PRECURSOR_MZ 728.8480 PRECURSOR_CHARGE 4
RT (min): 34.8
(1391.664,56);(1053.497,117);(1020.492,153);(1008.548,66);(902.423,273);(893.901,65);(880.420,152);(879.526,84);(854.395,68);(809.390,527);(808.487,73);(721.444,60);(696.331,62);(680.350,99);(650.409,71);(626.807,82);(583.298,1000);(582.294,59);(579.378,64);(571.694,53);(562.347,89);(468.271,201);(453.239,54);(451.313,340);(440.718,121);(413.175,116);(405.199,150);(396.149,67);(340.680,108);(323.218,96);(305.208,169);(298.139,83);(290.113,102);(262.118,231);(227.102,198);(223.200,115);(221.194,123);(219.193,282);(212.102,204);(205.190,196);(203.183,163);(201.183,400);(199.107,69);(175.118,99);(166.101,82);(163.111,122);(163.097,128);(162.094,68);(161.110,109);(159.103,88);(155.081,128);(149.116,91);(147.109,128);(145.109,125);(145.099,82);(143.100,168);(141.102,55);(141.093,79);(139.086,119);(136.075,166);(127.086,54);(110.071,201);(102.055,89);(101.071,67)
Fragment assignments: 101.071 [immonium Q]; 102.055 [immonium E]; 110.071 [immonium H]; 127.086 [internal PG-CO]; 136.075 [immonium Y]; 155.081 [internal PG]; 199.107 [internal PE-CO]; 212.102 [internal NP]; 227.102 [internal PE]; 298.139 [internal PEA]; 305.208 [cleaved tag]; 413.175 [internal PGSGN]; 451.313 [y1]; 468.271 [b1]; 562.347 [y2-NH3]; 579.378 [y2]; 583.298 [b2]; 650.409 [y3]; 680.350 [b3]; 696.331 [y10++]; 721.444 [y4]; 808.487 [y5]; 809.390 [b4]; 879.526 [y6]; 880.420 [b5]; 893.901 [y15-NH3++]; 902.423 [y15++]; 1008.548 [y7]; 1020.492 [b7-H2O]; 1391.664 [y10]
What it could be:
* [iTRAQ8plex]-YDPEAASAPGSGNPC[Methylthio]HEASAAQK[iTRAQ8plex] [99%]
PTMs: an iTRAQ 8-plex tag on the N-terminus, methylthio (MMTS) blocking on C15 and an iTRAQ 8-plex tag on K23; Molecular formula: C108[13C]14H190N34[15N]2O42S2; Intensity explained: 55%; Backbone bonds with an ion: 14 of 22; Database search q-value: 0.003; From protein: Dermcidin (DCD, P81605); Organism: Homo sapiens

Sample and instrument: Organism: Trichinella pseudospiralis. Conditions of this sample: material: excretory-secretory products of muscle larvae; time: muscle larva stage; isolates mixed: USA, Australia, Russia (2 channels each). The digesting enzyme was trypsin. The instrument used was Q Exactive.